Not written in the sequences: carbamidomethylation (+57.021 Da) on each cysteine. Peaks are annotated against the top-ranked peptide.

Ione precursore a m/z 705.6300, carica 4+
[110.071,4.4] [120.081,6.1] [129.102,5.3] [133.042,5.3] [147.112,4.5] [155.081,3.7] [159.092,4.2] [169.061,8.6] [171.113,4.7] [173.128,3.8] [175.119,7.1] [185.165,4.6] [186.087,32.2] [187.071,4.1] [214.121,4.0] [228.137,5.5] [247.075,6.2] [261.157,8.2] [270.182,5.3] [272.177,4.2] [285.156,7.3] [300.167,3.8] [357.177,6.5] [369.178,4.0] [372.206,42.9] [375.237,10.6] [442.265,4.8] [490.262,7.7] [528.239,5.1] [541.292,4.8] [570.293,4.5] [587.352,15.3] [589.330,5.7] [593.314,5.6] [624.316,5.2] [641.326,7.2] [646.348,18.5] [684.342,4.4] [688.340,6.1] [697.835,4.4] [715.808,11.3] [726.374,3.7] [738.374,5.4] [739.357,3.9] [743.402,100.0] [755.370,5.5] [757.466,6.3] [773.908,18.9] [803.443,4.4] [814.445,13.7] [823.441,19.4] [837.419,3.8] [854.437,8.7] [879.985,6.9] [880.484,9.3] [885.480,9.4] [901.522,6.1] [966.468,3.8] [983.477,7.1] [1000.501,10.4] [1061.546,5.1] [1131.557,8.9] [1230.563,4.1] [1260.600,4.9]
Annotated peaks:
m/z 147.11: y1 +K
m/z 261.16: y2 +N
m/z 587.35: y6
m/z 757.47: y8 +GL
m/z 901.52: y10 +GS
m/z 1061.55: y11 +C
m/z 300.17: b2 +WL
m/z 773.91: b13++
m/z 823.44: b14++ +V
m/z 879.99: b15++ +I
m/z 129.10: y1-H2O
m/z 814.45: b14-H2O++
m/z 272.18: a2
m/z 270.18: int(VAV)
m/z 285.16: int(GLGG)
m/z 110.07: immonium H
m/z 133.04: immonium C(cam)
m/z 159.09: immonium W
m/z 880.48: b15++ isotope
Candidates:
  WLLSHTEQRPQVAVICGSGLGGLVNK | strong
Modified residues: only the fixed ones | Precursor mass error: -0.1 ppm | Share of listed intensity explained: 26% | Cleavages seen: 9 of 25 | Residues the ladder does not order: W1-L2, L3-A13, G17-S18, G19-L20, G21-V24

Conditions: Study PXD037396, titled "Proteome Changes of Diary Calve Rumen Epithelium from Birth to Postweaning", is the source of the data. The biological source of the sample is Bos taurus. Conditions of this sample: strain: Holstein; material: rumen epithelium. The protease here was trypsin. Which instrument and fragmentation? Q Exactive HF and HCD.